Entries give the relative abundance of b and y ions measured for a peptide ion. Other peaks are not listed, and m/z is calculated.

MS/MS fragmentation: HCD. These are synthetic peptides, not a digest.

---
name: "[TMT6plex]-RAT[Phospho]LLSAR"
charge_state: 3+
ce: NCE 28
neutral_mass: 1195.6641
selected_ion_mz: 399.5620
Mz: [167.098,175.119,193.639,223.640,229.158,246.156,280.182,319.665,333.188,376.207,432.749,446.272,476.265,511.784,559.356]
ab: [20,410,230,60,220,80,20,460,1000,60,150,960,60,40,720]
annotation: ["y3²⁺","y1","b1²⁺","y4²⁺","b2²⁺","y2","y5²⁺","b3²⁺","y3","b4²⁺","b5²⁺","y4","b6²⁺","b7²⁺","y5"]

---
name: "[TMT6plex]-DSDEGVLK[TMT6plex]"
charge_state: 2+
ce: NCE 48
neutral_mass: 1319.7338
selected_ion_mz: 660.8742
Mz: [345.197,376.276,432.229,489.360,547.256,588.428,645.450,676.299,733.320,774.492,832.389]
ab: [650,630,190,370,1000,50,70,430,720,40,220]
annotation: ["b1","y1","b2","y2","b3","y3","y4","b4","b5","y5","b6"]

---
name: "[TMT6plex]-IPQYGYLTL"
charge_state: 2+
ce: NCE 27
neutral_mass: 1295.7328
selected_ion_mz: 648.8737
Mz: [132.102,233.150,343.254,346.234,568.366,731.429,788.450,951.514,954.493,1064.598,1165.646]
ab: [50,660,230,80,180,180,770,1000,40,610,30]
annotation: ["y1","y2","b1","y3","b3","b4","b5","b6","y8","b7","b8"]

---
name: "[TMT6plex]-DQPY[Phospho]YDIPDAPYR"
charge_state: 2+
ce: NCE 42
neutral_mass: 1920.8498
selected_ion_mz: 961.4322
Mz: [175.119,338.182,345.197,435.235,473.256,506.272,570.308,621.299,718.352,813.338,831.436,1091.428]
ab: [290,30,680,160,370,1000,50,30,140,30,260,160]
annotation: ["y1","y2","b1","y3","b2","y4","b3","y5","y6","b4","y7","b6"]

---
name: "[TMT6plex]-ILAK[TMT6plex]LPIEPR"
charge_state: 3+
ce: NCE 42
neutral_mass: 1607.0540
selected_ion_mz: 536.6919
Mz: [175.119,272.172,343.254,401.214,442.820,456.338,499.362,514.298,527.375,541.350,547.889,576.869,604.431,611.351,633.411,668.952,717.478,724.435,884.633,1152.730]
ab: [240,1000,150,10,320,90,420,10,60,10,40,30,130,100,80,160,20,30,10,10]
annotation: ["y1","y2","b1","y3","b4²⁺","b2","b5²⁺","y4","b3","y7²⁺","b6²⁺","y8²⁺","b7²⁺","y5","y9²⁺","b8²⁺","b9²⁺","y6","b4","y8"]

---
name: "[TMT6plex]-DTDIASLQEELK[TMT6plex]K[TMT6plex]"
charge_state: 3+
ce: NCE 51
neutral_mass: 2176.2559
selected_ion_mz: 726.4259
Mz: [345.197,376.276,446.245,561.272,674.356,733.534,745.393,832.425,945.509]
ab: [250,150,80,1000,180,20,120,70,10]
annotation: ["b1","y1","b2","b3","b4","y2","b5","b6","b7"]

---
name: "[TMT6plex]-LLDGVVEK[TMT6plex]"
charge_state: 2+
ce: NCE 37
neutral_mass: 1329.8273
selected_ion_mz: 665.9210
Mz: [343.254,376.276,456.338,505.318,571.365,604.387,628.387,727.455,760.477,826.524,875.504,955.566,988.588]
ab: [870,560,360,380,1000,300,330,320,680,210,280,200,430]
annotation: ["b1","y1","b2","y2","b3","y3","b4","b5","y5","b6","y6","b7","y7"]

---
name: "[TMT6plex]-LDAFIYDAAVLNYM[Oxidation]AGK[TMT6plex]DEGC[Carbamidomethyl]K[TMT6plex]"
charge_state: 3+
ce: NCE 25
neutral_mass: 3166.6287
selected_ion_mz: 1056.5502
Mz: [343.254,376.276,458.281,529.318,593.328,597.831,626.342,661.861,676.387,722.370,735.378,789.471,816.910,837.397,873.931,930.473,952.534,980.008,1015.526,1067.561,1108.558,1138.598,1166.127,1190.090,1209.635,1223.640,1246.632,1251.677,1288.161,1308.704,1320.166,1322.714,1355.685,1396.687,1413.198,1421.788,1469.749]
ab: [368,242,1000,211,368,105,105,189,316,758,95,484,168,211,347,284,158,158,179,790,168,168,211,421,274,631,189,179,337,305,137,179,610,116,168,179,221]
annotation: ["b1","y1","b2","b3","y3","y6²⁺","y7²⁺","y8²⁺","b4","y4","y9²⁺","b5","y10²⁺","y5","y11²⁺","y12²⁺","b6","y13²⁺","y14²⁺","b7","y16²⁺","b8","b17²⁺","y17²⁺","b9","b18²⁺","y18²⁺","y7","b19²⁺","b10","y19²⁺","y8","y20²⁺","b21²⁺","y21²⁺","b11","y9"]

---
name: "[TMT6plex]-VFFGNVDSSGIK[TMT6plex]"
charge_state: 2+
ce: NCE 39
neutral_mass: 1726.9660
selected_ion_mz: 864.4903
Mz: [329.239,376.276,476.307,489.360,546.381,623.375,633.413,680.397,720.445,794.440,835.472,893.508,934.541,1008.535,1048.584,1095.567,1105.605,1182.599,1239.621,1252.673,1352.705,1399.742]
ab: [1000,580,580,100,190,190,140,190,310,290,130,60,40,190,40,40,70,30,50,50,10,50]
annotation: ["b1","y1","b2","y2","y3","b3","y4","b4","y5","b5","y6","b6","y7","b7","y8","b8","y9","b9","b10","y10","b11","y11"]

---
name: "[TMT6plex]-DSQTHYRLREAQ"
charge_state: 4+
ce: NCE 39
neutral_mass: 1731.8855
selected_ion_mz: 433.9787
Mz: [147.076,218.114,345.197,386.725,432.229,468.257,503.257,536.786,559.283,560.288,587.310,661.335]
ab: [160,20,1000,60,380,200,30,300,30,270,160,60]
annotation: ["y1","y2","b1","y6²⁺","b2","y7²⁺","y4","y8²⁺","b7²⁺","b3","y9²⁺","b4"]

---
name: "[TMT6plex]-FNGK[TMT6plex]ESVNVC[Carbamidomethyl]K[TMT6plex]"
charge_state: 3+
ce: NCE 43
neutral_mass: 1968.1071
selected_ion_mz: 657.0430
Mz: [376.276,377.239,453.284,491.282,517.805,536.306,548.303,561.321,610.856,635.375,667.877,717.411,749.418,796.945,848.486,935.518,1034.604,1064.561]
ab: [1000,500,110,390,480,980,230,480,140,450,620,130,540,100,220,270,150,180]
annotation: ["y1","b1","b4²⁺","b2","b5²⁺","y2","b3","b6²⁺","b7²⁺","y3","b8²⁺","b9²⁺","y4","y10²⁺","y5","y6","b5","y7"]

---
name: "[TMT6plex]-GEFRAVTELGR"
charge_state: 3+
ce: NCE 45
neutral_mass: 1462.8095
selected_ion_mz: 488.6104
Mz: [175.119,232.140,287.192,345.224,360.206,395.724,416.234,445.258,474.267,495.782,524.799,560.303,563.303,575.315,616.845,645.356,674.383,745.420,1119.600]
ab: [830,240,280,710,350,90,1000,140,300,110,470,380,390,860,60,110,610,670,60]
annotation: ["y1","y2","b1","y3","b4²⁺","b5²⁺","b2","b6²⁺","y4","b7²⁺","y9²⁺","b8²⁺","b3","y5","b9²⁺","b10²⁺","y6","y7","b8"]